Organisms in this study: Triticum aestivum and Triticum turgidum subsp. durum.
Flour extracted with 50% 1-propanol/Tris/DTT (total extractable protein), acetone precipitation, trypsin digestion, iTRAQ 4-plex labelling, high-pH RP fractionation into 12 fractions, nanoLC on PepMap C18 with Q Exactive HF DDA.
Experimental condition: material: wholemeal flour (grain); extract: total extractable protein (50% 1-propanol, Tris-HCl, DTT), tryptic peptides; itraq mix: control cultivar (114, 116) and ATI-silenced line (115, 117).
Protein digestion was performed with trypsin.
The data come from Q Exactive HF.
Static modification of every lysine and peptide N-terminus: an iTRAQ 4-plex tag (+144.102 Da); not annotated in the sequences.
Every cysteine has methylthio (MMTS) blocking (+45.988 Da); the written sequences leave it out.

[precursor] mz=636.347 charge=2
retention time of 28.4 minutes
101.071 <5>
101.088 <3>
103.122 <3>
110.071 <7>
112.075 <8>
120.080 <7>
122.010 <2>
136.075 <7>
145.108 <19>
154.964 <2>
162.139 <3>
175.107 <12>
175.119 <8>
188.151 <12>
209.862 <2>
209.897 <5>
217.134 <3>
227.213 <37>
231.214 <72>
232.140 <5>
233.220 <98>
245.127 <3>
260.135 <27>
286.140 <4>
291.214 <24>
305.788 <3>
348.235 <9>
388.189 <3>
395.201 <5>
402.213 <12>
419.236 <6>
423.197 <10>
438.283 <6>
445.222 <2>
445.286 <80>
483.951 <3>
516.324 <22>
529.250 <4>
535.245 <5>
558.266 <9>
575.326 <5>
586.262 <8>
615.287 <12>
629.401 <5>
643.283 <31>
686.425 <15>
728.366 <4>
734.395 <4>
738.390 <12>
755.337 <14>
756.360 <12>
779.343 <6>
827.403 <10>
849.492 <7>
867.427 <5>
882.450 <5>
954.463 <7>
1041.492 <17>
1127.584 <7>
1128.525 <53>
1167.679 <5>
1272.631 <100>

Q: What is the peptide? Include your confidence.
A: DYYGLAPGK
Probability: 99%

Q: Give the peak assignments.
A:
* 136.075 = imm Y
* 145.108 = whole tag
* 232.140 = a_1
* 260.135 = b_1
* 291.214 = y_1
* 348.235 = y_2
* 395.201 = a_2
* 423.197 = b_2
* 445.286 = y_3
* 516.324 = y_4
* 558.266 = a_3
* 586.262 = b_3
* 615.287 = a_4
* 629.401 = y_5
* 643.283 = b_4
* 686.425 = y_6
* 728.366 = a_5
* 756.360 = b_5
* 827.403 = b_6
* 849.492 = y_7

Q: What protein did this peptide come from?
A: glutamine--tRNA ligase (TRITD_3Av1G035120, A0A9R0RG65, Triticum turgidum), residues 700 to 708; it is shared, with other genes numbering 11.

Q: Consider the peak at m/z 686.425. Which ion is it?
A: The m/z 686.425 peak is y_6, meaning the last 6 residues (GLAPGK), charge 1+.

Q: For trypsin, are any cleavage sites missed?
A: Missed cleavages: none.